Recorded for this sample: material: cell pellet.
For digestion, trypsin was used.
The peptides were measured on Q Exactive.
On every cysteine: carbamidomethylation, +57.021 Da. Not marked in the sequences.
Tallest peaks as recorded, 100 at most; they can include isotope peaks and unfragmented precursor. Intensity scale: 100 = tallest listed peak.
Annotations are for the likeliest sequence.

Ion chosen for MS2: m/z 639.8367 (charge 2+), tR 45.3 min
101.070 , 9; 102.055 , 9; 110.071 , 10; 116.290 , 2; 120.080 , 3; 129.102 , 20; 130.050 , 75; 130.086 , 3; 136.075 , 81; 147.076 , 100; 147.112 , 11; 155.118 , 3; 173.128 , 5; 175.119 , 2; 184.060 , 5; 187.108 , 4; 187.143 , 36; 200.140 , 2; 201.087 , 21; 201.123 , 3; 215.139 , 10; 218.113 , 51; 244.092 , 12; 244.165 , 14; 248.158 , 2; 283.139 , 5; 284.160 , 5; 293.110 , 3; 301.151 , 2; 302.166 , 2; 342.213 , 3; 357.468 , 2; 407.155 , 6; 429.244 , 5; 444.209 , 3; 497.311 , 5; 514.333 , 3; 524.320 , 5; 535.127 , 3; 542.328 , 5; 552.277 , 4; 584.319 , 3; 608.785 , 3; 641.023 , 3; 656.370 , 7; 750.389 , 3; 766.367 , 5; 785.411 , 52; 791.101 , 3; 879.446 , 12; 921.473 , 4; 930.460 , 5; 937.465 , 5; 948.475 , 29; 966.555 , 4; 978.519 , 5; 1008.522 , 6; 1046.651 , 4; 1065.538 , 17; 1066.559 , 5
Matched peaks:
* 147.076 = y1 +Q
* 218.113 = y2 +A
* 937.465 = y8
* 200.140 = b2 +KA
* 342.213 = b4 +AA
* 429.244 = b5 +S
* 542.328 = b6 +I
* 656.370 = b7 +N
* 785.411 = b8 +E
* 948.475 = b9 +Y
* 130.050 = y1-NH3
* 201.087 = y2-NH3
* 524.320 = b6-H2O
* 930.460 = b9-H2O
* 514.333 = a6
* 173.128 = int. SI-CO
* 201.123 = int. SI
* 244.092 = int. NE
* 293.110 = int. EY
* 301.151 = int. AAAS
* 407.155 = int. NEY
* 444.209 = int. SINE
* 101.070 = immonium Q
* 102.055 = immonium E
* 136.075 = immonium Y
Best candidate: KAAASINEYLAQ
Certainty: firm, 99%
Formula: C56H91N15O19 | Error: -2.1 ppm | Matched intensity: 69% | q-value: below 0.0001 | Source protein: Glutamate synthase (NADPH), homotetrameric (HMPREF9195_00911, A0AA87TGR8) | Stretches of unproven order: K1-A2